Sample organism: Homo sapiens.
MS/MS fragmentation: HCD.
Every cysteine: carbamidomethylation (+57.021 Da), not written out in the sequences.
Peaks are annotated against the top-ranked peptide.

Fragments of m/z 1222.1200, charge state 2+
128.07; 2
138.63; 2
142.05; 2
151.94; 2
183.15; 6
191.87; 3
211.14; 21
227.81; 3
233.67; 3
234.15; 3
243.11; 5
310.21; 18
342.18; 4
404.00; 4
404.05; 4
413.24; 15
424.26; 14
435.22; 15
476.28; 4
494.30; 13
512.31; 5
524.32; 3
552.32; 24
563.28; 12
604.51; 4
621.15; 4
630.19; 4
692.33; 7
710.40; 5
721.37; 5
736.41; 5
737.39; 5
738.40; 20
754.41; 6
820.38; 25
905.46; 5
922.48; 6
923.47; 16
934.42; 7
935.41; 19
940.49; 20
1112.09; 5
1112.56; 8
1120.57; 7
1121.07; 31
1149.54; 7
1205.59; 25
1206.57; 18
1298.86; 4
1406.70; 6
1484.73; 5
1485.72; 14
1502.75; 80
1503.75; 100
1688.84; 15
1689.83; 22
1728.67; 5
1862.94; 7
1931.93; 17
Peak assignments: 234.15 y(2) +SK, 435.22 y(4) +SN, 563.28 y(6) +GA, 692.33 y(7) +E, 820.38 y(9) +GA, 935.41 y(10) +N(deam), 1149.54 y(12) +TL, 1206.57 y(13) +G, 1406.70 y(15) +SL, 1503.75 y(16) +P, 1689.83 y(17) +W, 1931.93 y(19) +NQ, 1121.07 y(22)^2 +PLV, 413.24 b(4), 512.31 b(5) +V, 754.41 b(7) +NQ, 940.49 b(8) +W, 1485.72 y(16)-H2O, 1112.56 y(22)-NH3^2, 494.30 b(5)-H2O, 736.41 b(7)-H2O, 737.39 b(7)-NH3, 922.48 b(8)-H2O, 923.47 b(8)-NH3, 1862.94 b(18)-H2O, 183.15 int(PL-CO), 211.14 int(PL), 243.11 int(NQ), 310.21 int(PLV), 342.18 int(VNQ), 424.26 int(PLVN), 552.32 int(PLVNQ), 738.40 int(PLVNQW)
First choice: TTPLVNQWPSLGTLN(deam)GAEGASNSK
Posterior probability: 99%
Alternative assignments: none in contention
Mods: deamidation on N15
Monoisotopic mass: 2442.2027 Da
Precursor error: +9.3 ppm
Intensity explained: 71%
Backbone bonds with an ion: 14 of 23
Protein: RUN domain-containing protein 3A (RUNDC3A, Q59EK9)
Species: Homo sapiens
Measured neutral mass: 2442.225 Da
Order not fixed by the main ion series: P3-L4, N6-Q7, S10-L11, T13-L14, G16-A17, G19-A20, S21-N22, S23-K24